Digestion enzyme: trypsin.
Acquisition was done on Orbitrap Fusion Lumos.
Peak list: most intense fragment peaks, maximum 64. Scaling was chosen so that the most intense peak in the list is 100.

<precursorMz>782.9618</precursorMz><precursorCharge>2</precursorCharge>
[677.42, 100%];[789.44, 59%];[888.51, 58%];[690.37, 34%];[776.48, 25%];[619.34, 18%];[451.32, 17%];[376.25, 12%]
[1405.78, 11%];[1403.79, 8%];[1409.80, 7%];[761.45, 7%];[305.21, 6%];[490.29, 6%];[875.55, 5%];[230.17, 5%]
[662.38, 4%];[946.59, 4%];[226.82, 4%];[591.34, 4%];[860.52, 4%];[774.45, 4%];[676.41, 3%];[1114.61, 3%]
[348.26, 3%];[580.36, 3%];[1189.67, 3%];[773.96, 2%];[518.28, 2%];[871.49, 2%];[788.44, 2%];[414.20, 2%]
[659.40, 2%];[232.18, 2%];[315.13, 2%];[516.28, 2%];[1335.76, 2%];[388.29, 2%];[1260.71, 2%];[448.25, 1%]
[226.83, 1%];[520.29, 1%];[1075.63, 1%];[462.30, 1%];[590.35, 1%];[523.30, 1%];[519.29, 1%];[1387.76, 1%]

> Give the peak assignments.
451.32 y1+ +K(+304.21), 580.36 y2+ +E, 677.42 y3+ +P, 776.48 y4+ +V, 875.55 y5+ +V, 946.59 y6+ +A, 1075.63 y7+ +E, 1189.67 y8+ +N, 376.25 b1+ +(+304.21)-A, 490.29 b2+ +N, 619.34 b3+ +E, 690.37 b4+ +A, 789.44 b5+ +V, 888.51 b6+ +V, 1114.61 b8+ +PE, 659.40 y3-H2O+, 871.49 b6-NH3+, 348.26 a1+, 462.30 a2+, 591.34 a3+, 662.38 a4+, 761.45 a5+, 860.52 a6+, 773.96 p-H2O++, 774.45 p-NH3++, 315.13 internal NEA, 414.20 internal NEAV, 305.21 intact tag

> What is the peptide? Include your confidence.
(+304.21)-ANEAVVPEK(+304.21), probability 99%

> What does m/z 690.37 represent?
That's b4+ at m/z 690.37, in other words the first 4 residues (ANEA), charge 1+.

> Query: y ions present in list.
y1, y2, y3, y4, y5, y6, y7 and y8.